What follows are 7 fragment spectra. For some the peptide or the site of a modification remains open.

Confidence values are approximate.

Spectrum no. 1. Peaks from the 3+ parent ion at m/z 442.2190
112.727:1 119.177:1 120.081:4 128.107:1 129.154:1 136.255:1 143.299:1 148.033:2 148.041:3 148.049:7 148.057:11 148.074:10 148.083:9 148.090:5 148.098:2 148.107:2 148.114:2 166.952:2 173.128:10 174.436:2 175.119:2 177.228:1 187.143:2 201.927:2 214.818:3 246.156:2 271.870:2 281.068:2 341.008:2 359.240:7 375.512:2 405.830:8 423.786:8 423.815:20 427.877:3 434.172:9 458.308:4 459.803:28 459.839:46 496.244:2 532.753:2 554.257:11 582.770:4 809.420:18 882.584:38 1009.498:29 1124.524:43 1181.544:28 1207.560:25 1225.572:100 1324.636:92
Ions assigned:
175.119 y1
246.156 y2
359.240 y3
458.308 y4
809.420 y7
1009.498 y9
1124.524 y10
375.512 y10+++
1225.572 y11
496.244 y9-H2O++
554.257 y10-NH3++
1207.560 y11-H2O
173.128 a2
1324.636 precursor
Assignment: VTDAEIAEVLAR with a calcium ion in place of two protons (+37.947 Da); the site is not settled
Certainty: highly likely, 90%

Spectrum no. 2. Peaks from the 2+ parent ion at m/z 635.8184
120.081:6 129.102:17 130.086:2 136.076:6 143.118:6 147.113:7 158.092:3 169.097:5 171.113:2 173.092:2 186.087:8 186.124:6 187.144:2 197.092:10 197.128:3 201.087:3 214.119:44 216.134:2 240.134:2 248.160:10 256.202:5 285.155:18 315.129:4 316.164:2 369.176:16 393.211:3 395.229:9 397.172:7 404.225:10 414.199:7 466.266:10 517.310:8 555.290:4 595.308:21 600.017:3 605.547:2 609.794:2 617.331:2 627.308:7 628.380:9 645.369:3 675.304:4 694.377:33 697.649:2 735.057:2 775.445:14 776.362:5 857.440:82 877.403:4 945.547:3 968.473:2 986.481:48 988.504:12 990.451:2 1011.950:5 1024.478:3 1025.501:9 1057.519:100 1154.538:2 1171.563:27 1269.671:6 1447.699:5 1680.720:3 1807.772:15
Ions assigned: no assignments
Assignment: no reliable match

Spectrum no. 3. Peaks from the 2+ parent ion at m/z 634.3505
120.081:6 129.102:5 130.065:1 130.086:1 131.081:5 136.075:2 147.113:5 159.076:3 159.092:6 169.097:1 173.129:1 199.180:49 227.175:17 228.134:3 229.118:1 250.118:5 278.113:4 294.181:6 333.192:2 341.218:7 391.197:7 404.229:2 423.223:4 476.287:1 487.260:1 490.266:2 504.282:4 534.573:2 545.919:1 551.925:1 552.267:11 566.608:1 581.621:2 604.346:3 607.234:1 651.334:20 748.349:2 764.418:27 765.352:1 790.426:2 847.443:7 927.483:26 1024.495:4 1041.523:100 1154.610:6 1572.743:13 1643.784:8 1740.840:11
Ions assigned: no assignments
Assignment: unassigned

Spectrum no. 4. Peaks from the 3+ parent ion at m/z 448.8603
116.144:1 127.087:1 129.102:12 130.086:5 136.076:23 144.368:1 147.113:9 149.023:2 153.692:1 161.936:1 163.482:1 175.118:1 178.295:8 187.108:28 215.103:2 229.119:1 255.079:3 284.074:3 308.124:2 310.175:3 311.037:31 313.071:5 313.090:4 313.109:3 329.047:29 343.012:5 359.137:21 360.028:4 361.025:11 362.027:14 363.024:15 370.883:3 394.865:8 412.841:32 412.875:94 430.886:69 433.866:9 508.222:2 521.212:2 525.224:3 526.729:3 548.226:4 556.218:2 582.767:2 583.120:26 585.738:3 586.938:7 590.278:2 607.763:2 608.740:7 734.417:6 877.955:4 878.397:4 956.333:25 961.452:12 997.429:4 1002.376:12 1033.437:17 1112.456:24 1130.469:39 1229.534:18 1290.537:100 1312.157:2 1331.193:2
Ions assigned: no assignments
Assignment: unidentified

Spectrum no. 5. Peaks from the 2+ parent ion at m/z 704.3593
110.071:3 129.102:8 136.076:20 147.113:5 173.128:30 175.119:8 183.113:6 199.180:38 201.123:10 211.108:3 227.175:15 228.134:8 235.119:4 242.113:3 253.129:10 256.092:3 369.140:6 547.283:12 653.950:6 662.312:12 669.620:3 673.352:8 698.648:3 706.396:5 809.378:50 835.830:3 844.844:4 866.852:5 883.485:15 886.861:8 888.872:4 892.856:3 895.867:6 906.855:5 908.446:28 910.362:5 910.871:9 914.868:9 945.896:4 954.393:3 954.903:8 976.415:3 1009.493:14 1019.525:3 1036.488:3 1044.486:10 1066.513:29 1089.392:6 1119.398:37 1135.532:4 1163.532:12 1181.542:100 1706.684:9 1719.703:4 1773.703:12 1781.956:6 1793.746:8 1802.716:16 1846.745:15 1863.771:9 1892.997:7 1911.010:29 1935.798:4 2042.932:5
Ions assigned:
175.119 y1
547.283 y5
662.312 y6
809.378 y7
908.446 y8
1009.493 y9
1066.513 y10
1181.542 y11
227.175 b2
1163.532 y11-H2O
199.180 a2
173.128 internal TV-CO
183.113 internal TV-H2O
201.123 internal TV
Assignment: LIDGTVFDS[Formyl]SVAR
Certainty: about even, 45%
Runners-up: LIDGTVFDSS[Formyl]VAR, about even, 45%
The fragments leave the site open.

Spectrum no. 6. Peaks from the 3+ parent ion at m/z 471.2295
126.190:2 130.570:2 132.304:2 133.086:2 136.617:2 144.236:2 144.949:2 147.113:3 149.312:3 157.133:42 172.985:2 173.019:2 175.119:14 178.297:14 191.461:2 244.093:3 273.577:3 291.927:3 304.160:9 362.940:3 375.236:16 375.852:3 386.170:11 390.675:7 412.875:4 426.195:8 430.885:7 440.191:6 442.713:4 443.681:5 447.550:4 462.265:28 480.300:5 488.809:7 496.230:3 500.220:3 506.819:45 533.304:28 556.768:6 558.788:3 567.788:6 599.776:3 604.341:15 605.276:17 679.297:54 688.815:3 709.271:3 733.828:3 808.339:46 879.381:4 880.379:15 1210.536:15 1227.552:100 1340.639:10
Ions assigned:
175.119 y1
375.236 y3
462.265 y4
533.304 y5
604.341 y6
386.170 y7++
443.681 y8++
500.220 y9++
556.768 y10++
1227.552 y11
1340.639 y12
447.550 y12+++
808.339 b7
879.381 b8
1210.536 y11-NH3
605.276 y11-H2O++
157.133 a2
Assignment: AIDLIDEAASSIR plus a calcium ion in place of two protons (+37.947 Da), site not determined
Certainty: highly likely, 90%

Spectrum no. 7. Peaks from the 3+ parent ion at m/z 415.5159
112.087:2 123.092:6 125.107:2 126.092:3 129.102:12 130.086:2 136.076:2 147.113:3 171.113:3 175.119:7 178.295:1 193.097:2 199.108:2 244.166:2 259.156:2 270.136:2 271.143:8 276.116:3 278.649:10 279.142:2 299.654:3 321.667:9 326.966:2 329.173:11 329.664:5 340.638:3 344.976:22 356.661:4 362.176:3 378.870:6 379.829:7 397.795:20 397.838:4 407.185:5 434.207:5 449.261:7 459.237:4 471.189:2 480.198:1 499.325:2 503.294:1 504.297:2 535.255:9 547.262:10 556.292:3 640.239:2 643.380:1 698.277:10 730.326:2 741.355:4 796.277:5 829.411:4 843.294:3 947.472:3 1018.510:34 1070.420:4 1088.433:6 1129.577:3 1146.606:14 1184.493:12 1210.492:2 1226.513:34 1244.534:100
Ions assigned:
175.119 y1
698.277 y5
471.189 y7++
1088.433 y8
547.262 b4
843.294 b6
1070.420 b8
276.116 y4-H2O++
340.638 y5-H2O++
796.277 y6-NH3
1244.534 precursor
112.087 Imm-R-NH3
Assignment: RFQDEEVQR and a calcium ion in place of two protons (+37.947 Da), position not fixed by the fragments
Certainty: about even, 40%
Runners-up: something else, about even, 60%

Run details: The proteins had been digested by trypsin. The measurements were made on Orbitrap Fusion Lumos. Fragments with a clear isotope pattern were recalculated as singly charged ions.